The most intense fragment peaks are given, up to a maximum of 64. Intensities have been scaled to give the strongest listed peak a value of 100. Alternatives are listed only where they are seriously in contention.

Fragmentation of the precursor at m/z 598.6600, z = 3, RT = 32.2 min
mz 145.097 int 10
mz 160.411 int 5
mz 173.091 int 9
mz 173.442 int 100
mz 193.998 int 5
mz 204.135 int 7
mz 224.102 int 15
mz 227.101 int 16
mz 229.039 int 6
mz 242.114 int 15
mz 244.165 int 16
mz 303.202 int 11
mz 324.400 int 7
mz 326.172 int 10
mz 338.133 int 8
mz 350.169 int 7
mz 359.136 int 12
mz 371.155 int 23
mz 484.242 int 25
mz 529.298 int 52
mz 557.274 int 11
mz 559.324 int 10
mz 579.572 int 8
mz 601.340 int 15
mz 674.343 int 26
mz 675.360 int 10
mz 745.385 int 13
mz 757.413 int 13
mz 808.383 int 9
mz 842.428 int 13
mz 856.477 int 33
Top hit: (ac)-AQELINNIVVEPEVGK
Match probability: 85%
Lower-ranked matches: n/a
Mods: acetylation on the N-terminus; Calculated mass: 1792.9571 Da; Intensity explained: 41%; Backbone bonds with an ion: 8 of 15; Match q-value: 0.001; Taxon: Clostridioides difficile; Measured neutral mass: 1792.958 Da; Stretches of unproven order: A1-Q2, I5-I8, V10-E11, P12-E13, G15-K16
Explained peaks: 204.14 -> y2, 224.10 -> b2-H2O, 242.11 -> b2, 303.20 -> y3, 326.17 -> VEP internal, 371.16 -> b3, 484.24 -> b4, 529.30 -> y5, 757.41 -> y7, 808.38 -> b7-NH3, 856.48 -> y8

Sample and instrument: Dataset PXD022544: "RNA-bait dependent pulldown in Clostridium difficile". Organism(s): Clostridioides difficile 630. Recorded for this sample: strain: 630; material: cell lysate; extract: RNA-bait pull-down eluate (streptavidin beads). Proteins were proteolysed with trypsin. Measured on Orbitrap Fusion (HCD).